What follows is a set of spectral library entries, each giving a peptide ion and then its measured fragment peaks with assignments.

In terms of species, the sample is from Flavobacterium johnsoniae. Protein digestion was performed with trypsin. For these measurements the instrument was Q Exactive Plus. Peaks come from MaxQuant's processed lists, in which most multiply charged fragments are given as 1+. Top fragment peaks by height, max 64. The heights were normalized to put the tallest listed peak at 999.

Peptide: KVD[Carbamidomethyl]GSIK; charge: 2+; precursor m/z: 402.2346
56.051 = 10
70.066 = 20
70.310 = 11
72.081 = 28 immonium V
84.081 = 999 immonium K-NH3
85.065 = 12
86.097 = 150 immonium L/I
97.830 = 14
101.107 = 37 a1
102.091 = 21
129.102 = 590 y1-H2O
130.086 = 188 y1-NH3
136.076 = 70
141.102 = 92
147.113 = 282 y1
157.013 = 15
175.119 = 37
183.149 = 75
186.123 = 52
200.176 = 13 a2
210.160 = 18 b2-H2O
211.144 = 34 b2-NH3
212.139 = 11
228.171 = 13 b2
240.133 = 21
246.155 = 135
250.130 = 17
260.197 = 38 y2
272.124 = 13
299.098 = 40 internal D[Carbamidomethyl]GS-H2O
307.921 = 30
317.109 = 56 internal D[Carbamidomethyl]GS
322.146 = 32
347.228 = 18 y3
384.102 = 14
384.718 = 14
398.167 = 21
404.250 = 38 y4
404.943 = 45
412.183 = 42
416.179 = 17 internal VD[Carbamidomethyl]GS
419.993 = 140
430.194 = 30 internal D[Carbamidomethyl]GSI
509.234 = 33
511.252 = 16
516.276 = 12 a5
521.237 = 10
526.261 = 16 b5-H2O
527.247 = 37 b5-NH3
544.271 = 47 b5
545.303 = 69
576.298 = 285 y5
614.171 = 11
616.341 = 84
622.319 = 15
629.360 = 88 a6
639.344 = 26 b6-H2O
640.333 = 13 b6-NH3
657.358 = 61 b6
675.365 = 398 y6
786.435 = 454
803.461 = 724 prec
How sure: strong

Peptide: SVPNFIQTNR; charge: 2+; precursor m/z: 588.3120
86.097 = 102 immonium L/I
87.055 = 21 immonium N
114.092 = 12
115.087 = 14
120.081 = 40 immonium F
129.102 = 16
147.112 = 18
159.076 = 32
159.112 = 275 a2
167.081 = 30
173.128 = 15
175.118 = 30 y1
184.108 = 42 internal PN-CO
186.087 = 16
187.107 = 59 b2
212.102 = 261 internal PN
233.165 = 35 internal FI-CO
234.122 = 10 internal NF-CO
260.196 = 22
261.158 = 13 internal FI
262.118 = 16 internal NF
289.160 = 22 y2
299.171 = 12
314.150 = 11
328.150 = 112
331.175 = 14
359.171 = 147 internal PNF
375.203 = 11 internal NFI
390.209 = 90 y3
427.233 = 71
444.260 = 16
472.257 = 26 internal PNFI
486.257 = 28 y8-H2O(2+)
500.256 = 12 y4-H2O
501.242 = 24 y4-NH3
518.267 = 258 y4
569.327 = 13
615.282 = 14
631.351 = 209 y5
778.418 = 353 y6
787.332 = 14
875.437 = 25 y7-NH3
892.461 = 281 y7
901.374 = 15
902.424 = 12
903.437 = 25
972.487 = 102 y8-NH3
989.514 = 999 y8
1101.500 = 17
How sure: very strong

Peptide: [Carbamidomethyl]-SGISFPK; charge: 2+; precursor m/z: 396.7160
60.045 = 132 immonium S
70.066 = 253 immonium P
70.365 = 26
72.045 = 191
72.081 = 128
84.045 = 25
84.081 = 136 immonium K-NH3
86.097 = 819 immonium L/I
87.055 = 25
99.056 = 57
101.071 = 38
101.108 = 37 immonium K
102.056 = 22
112.087 = 31
117.066 = 670 a1
120.081 = 616 immonium F
127.050 = 40
129.066 = 145
129.102 = 175 y1-H2O
130.065 = 20
130.086 = 71 y1-NH3
132.081 = 34
136.076 = 99
143.118 = 57 internal GI-CO
147.113 = 179 y1
155.118 = 21
156.077 = 246
157.060 = 233
159.092 = 21
170.060 = 54
171.113 = 42 internal GI
173.056 = 30
174.087 = 33 a2
175.119 = 41
184.072 = 218 b2-H2O
201.124 = 38 internal IS
202.082 = 265 b2
204.134 = 34
226.155 = 136 y2-H2O
235.108 = 26 internal SF
240.135 = 32 internal GIS-H2O
242.150 = 183
244.093 = 21
244.165 = 999 y2
249.124 = 36
258.143 = 21 internal GIS
270.145 = 28
272.134 = 26
287.173 = 24 a3
314.704 = 36
315.166 = 34 b3
339.166 = 28
351.202 = 23
357.175 = 33
365.201 = 22
384.188 = 72 b4-H2O
387.203 = 30
387.642 = 49
391.233 = 169 y3
402.197 = 22 b4
478.265 = 778 y4
591.350 = 344 y5
648.371 = 361 y6
660.371 = 136
How sure: strong